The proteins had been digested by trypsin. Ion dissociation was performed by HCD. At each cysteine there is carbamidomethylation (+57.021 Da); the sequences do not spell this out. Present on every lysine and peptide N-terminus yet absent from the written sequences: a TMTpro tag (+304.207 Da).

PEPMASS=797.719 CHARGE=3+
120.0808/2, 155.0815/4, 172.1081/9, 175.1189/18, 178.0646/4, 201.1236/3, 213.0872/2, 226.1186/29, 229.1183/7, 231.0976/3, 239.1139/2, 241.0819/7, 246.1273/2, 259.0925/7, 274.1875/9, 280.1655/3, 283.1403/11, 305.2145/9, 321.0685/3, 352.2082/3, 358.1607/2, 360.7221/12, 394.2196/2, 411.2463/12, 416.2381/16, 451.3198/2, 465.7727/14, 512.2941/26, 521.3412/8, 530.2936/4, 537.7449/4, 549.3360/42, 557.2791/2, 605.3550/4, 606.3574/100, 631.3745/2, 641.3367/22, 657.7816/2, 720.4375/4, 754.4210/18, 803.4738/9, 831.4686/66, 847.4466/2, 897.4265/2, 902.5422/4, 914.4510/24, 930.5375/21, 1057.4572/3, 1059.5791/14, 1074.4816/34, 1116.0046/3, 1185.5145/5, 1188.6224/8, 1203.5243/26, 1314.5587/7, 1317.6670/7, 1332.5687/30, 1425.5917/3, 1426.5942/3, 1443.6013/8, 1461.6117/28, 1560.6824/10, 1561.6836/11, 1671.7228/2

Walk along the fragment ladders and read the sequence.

For the precursor at m/z 797.719 in charge state 3+, the neutral mass is 2390.135 Da.

y ladder as read from the C-terminus, with water plus a proton (19.018) as the base:
y1 175.1189: +156.1011 = R
y2 274.1875: +99.0686 = V
y3 411.2463: +137.0588 = H
y4 512.2941: +101.0478 = T
y5 641.3367: +129.0426 = E
y6 754.4210: +113.0843 = L/I
y7 914.4510: +160.0300 = C(+57.02)
y8 1074.4816: +160.0306 = C(+57.02)
y9 1203.5243: +129.0427 = E
y10 1332.5687: +129.0444 = E
y11 1461.6117: +129.0430 = E
y12 1560.6824: +99.0707 = V
MH+ - last y ion: 830.46 = an unread stretch

b series, read from the N-terminus, beginning at a proton (1.007):
b2 549.3360: +548.3287 = a gap that fits F + P, or L/I + M, after taking off the terminal +304.21 (order open)
b3 606.3574: +57.0214 = G
b5 831.4686: +225.1112 = a gap that fits P + Q (order open)
b6 930.5375: +99.0689 = V
b7 1059.5791: +129.0416 = E
b8 1188.6224: +129.0433 = E
b9 1317.6670: +129.0446 = E

Together the steps give {548.3287}G{225.1112}VEEECCLETHVR, with each open stretch written as its mass. Read L as L or I.

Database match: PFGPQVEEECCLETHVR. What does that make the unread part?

548.3287: [TMTpro]-PF, 548.328 by calculation
225.1112: PQ, 225.111 by calculation
Total: 2390.132 Da calculated, 2390.135 Da from the precursor.

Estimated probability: 99%
Fragment matches: b(3) at 606.3574, b(5) at 831.4686, b(2) at 549.3360, y(8) at 1074.4816, y(10) at 1332.5687, internal PQ at 226.1186, y(11) at 1461.6117, y(9) at 1203.5243, y(4) at 512.2941, y(7) at 914.4510, y(5) at 641.3367, b(6) at 930.5375, y(6) at 754.4210, y(1) at 175.1189, b(7) at 1059.5791, y(3) at 411.2463, y(12) isotope at 1561.6836, internal GPQ at 283.1403, y(12) at 1560.6824, whole tag at 305.2145, y(2) at 274.1875, a(5) at 803.4738, a(2) at 521.3412, y(11)-H2O at 1443.6013, b(8) at 1188.6224, b(9) at 1317.6670, internal EE at 259.0925, internal EE-H2O at 241.0819, internal VE at 229.1183, y(10)-H2O at 1314.5587, y(9)-H2O at 1185.5145, y(8)++ at 537.7449, internal GP at 155.0815, a(6) at 902.5422, y(8)-NH3 at 1057.4572, internal CC at 321.0685, internal VE-CO at 201.1236, internal ET at 231.0976, y(7)-NH3 at 897.4265, y(3)-NH3 at 394.2196, internal ET-H2O at 213.0872, internal VEE at 358.1607, internal TH at 239.1139, y(13)-NH3 at 1671.7228, Imm-F at 120.0808, y(10)-H2O++ at 657.7816